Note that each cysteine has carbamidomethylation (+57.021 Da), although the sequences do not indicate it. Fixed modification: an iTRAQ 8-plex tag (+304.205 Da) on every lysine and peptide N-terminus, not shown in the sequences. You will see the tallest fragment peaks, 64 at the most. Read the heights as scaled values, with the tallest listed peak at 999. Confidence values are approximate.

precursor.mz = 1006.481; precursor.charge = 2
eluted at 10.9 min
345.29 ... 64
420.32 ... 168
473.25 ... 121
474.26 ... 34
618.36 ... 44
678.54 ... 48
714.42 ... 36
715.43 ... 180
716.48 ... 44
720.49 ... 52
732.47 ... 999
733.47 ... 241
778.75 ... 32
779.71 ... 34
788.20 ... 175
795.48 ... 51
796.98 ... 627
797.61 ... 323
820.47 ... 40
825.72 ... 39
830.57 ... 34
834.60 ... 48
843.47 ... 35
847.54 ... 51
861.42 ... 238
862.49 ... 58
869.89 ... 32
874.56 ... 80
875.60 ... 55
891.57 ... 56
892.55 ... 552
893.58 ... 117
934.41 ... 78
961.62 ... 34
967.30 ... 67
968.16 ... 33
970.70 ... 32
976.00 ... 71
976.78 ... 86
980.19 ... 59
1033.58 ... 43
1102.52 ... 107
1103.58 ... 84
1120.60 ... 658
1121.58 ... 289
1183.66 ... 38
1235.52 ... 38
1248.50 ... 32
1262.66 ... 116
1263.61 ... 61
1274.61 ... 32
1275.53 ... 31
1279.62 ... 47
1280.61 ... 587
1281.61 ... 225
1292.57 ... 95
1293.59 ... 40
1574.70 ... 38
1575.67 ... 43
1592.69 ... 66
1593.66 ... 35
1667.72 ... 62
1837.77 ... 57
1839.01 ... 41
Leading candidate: DSGRGDSVSDNGSEAVR
Match confidence: 0.99
Also possible: nothing close
Mods: only the fixed ones | Chemical formula: C71[13C]7H130N27[15N]O34 | Share of listed intensity explained: 76% | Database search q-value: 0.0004 | Protein match: Programmed cell death protein 4 (Pdcd4, Q9JID1) | Position in protein: 70-86 | Neutral mass: 2010.947 Da
Marked peaks: 345.29 = y3, 420.32 = b1, 474.26 = y4, 618.36 = y6, 714.42 = y7-H2O, 715.43 = y7-NH3, 716.48 = y7-NH3 13C, 720.49 = b4, 732.47 = y7, 733.47 = y7 13C, 788.20 = y16-H2O++, 796.98 = y16++, 847.54 = y8, 869.89 = b15++, 874.56 = b6-H2O, 892.55 = b6, 893.58 = b6 13C, 934.41 = y9, 961.62 = b7-H2O, 1033.58 = y10, 1102.52 = y11-H2O, 1120.60 = y11, 1121.58 = y11 13C, 1235.52 = y12, 1262.66 = b10-H2O, 1274.61 = y13-H2O, 1280.61 = b10, 1281.61 = b10 13C, 1292.57 = y13, 1293.59 = y13 13C, 1574.70 = y16-H2O, 1575.67 = y16-NH3, 1592.69 = y16, 1593.66 = y16 13C, 1667.72 = b14, 1837.77 = b16

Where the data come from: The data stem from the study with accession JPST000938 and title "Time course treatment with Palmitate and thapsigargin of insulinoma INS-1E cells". Taxon: Rattus rattus. Sample conditions: material: INS-1E insulinoma cells; strain: INS-1E. The protease used was trypsin. MS instrument: LTQ Orbitrap Velos | fragmentation: CID. Expect fragment mass errors of up to 0.5 m/z.